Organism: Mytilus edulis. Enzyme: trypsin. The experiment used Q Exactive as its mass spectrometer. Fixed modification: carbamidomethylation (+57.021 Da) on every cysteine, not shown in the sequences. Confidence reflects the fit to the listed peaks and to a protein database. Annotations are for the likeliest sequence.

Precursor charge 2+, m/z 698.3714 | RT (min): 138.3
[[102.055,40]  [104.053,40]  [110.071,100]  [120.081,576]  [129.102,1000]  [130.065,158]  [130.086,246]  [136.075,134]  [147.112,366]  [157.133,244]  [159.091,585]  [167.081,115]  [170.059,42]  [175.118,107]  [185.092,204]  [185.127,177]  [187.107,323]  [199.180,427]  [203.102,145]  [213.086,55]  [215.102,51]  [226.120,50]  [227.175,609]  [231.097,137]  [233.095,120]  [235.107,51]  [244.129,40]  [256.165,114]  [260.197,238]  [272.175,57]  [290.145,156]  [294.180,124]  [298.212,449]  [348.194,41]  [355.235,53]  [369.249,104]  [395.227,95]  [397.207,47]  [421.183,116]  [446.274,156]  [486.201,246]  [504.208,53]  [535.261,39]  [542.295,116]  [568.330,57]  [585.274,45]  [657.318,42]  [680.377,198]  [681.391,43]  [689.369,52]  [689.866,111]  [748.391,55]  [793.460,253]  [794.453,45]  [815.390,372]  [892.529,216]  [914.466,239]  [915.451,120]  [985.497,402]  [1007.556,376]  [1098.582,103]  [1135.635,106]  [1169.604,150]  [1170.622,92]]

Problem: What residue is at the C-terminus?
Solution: Lysine (K)

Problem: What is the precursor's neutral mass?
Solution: Multiplying (m/z − 1.00728) by 2 gives a neutral mass of 1394.728 Da.

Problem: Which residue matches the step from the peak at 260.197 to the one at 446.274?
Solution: Observed difference: 186.077. Matching residue: tryptophan (W). Residue mass: 186.079.

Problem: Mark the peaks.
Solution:
y1: 147.112
y2: 260.197
y3: 446.274
y5: 680.377
y6: 793.460
y7: 892.529
y8: 1007.556
y9^2+: 568.330
b4: 504.208
y1-H2O: 129.102
y1-NH3: 130.086
b4-H2O: 486.201
b5-H2O: 585.274
a1: 102.055
a2: 233.095
p-H2O^2+: 689.369
int. LSF: 348.194
int. SFW: 421.183
imm(M): 104.053
imm(F): 120.081
imm(W): 159.091

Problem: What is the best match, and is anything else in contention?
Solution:
1) EMKDVLSFWLK | almost certain, 99%
Likely interfering peptide: LLAIAVGTDFTFK (2+, m/z 698.40): b2 227.175, y2 294.180, b3 298.212, y3 395.227, y4 542.295, y7 815.390, y8 914.466, y9 985.497, y10 1098.582